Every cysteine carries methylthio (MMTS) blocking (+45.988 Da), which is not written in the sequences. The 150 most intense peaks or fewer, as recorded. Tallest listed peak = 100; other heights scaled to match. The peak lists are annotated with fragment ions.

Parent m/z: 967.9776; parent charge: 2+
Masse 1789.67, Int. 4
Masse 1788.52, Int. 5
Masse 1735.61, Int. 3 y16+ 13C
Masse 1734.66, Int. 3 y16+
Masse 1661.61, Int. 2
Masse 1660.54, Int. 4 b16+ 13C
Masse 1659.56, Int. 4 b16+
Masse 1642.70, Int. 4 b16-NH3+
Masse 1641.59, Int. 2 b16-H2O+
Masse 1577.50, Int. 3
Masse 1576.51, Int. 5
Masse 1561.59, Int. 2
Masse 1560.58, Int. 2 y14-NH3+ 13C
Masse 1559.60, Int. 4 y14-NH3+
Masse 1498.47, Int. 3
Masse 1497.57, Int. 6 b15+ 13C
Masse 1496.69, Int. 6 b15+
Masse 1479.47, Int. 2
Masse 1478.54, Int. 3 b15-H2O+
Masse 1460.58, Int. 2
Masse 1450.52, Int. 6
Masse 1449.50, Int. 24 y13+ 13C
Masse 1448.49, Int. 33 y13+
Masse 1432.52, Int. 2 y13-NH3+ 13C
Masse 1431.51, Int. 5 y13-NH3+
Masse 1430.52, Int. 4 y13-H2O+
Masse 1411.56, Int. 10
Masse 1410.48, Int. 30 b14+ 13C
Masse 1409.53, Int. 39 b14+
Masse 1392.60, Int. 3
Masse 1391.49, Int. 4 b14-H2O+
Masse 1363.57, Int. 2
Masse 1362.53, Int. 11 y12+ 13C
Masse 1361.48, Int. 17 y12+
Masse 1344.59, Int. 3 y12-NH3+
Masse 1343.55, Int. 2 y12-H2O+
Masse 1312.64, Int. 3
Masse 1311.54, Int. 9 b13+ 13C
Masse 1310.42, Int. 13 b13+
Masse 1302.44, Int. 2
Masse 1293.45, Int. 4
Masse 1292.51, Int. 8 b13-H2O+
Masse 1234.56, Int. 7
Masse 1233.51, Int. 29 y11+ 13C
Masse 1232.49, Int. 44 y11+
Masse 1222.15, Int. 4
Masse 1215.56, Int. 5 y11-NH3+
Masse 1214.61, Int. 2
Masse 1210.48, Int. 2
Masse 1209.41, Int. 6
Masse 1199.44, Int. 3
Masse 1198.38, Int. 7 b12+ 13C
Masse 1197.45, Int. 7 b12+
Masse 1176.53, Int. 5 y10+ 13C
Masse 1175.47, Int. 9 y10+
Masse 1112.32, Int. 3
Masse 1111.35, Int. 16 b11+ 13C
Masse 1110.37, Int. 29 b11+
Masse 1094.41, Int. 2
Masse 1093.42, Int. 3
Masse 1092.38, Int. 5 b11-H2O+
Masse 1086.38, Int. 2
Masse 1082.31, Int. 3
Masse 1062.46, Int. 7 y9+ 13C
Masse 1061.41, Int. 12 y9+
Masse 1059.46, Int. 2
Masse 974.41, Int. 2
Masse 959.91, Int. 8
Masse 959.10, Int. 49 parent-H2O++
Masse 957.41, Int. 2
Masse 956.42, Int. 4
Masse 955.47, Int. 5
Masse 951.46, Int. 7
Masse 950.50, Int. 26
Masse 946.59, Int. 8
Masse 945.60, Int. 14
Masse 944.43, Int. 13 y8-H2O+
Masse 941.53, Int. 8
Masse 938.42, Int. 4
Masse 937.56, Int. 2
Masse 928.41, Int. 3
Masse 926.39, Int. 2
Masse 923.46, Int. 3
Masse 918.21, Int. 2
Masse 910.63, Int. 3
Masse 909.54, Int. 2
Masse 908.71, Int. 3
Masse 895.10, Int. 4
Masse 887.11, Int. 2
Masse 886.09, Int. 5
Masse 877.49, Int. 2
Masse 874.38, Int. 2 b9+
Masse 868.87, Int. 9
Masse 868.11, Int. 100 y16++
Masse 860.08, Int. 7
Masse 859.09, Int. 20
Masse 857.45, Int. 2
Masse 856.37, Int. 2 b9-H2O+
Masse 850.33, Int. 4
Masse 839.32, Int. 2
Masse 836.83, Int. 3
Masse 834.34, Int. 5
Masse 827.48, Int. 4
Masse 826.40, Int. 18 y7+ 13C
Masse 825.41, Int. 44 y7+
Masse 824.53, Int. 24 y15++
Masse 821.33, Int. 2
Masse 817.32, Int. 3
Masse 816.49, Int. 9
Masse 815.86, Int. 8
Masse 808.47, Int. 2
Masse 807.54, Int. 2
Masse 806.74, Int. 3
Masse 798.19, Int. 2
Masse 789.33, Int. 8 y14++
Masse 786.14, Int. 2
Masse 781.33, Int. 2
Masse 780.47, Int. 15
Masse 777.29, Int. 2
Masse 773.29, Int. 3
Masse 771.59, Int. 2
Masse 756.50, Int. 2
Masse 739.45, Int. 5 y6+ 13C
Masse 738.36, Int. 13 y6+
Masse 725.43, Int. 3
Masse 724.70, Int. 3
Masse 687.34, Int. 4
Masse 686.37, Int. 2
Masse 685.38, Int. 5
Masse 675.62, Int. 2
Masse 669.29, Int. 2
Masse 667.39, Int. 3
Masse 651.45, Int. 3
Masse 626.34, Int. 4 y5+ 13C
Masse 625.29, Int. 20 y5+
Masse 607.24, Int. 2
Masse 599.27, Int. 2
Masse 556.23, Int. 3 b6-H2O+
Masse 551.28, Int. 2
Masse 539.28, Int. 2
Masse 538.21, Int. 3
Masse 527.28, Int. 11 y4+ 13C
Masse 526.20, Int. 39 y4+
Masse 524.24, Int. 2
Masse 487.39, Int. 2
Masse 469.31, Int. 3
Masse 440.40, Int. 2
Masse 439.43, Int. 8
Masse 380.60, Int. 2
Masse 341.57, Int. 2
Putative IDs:
1) TVSAQSEGNVHSLVSYEK: very strong, 99%
Modifications: none | Elemental formula: C82H131N23O31 | Precursor mass error: +1.3 ppm | From protein: Inosine-5'-monophosphate dehydrogenase (BEMITA_LOCUS347, A0A7S5HG01) | Observed mass: 1933.941 Da | Order not fixed by the main ion series: T1-V2, V10-H11, E17-K18

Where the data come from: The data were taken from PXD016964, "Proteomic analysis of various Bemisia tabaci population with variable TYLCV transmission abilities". The sample was taken from Bemisia tabaci. Sample details: material: whole adult insects; medium: cotton seedlings. Digestion was done with trypsin. Data acquired on LTQ Orbitrap Velos. Expect fragment mass errors of up to 0.5 m/z.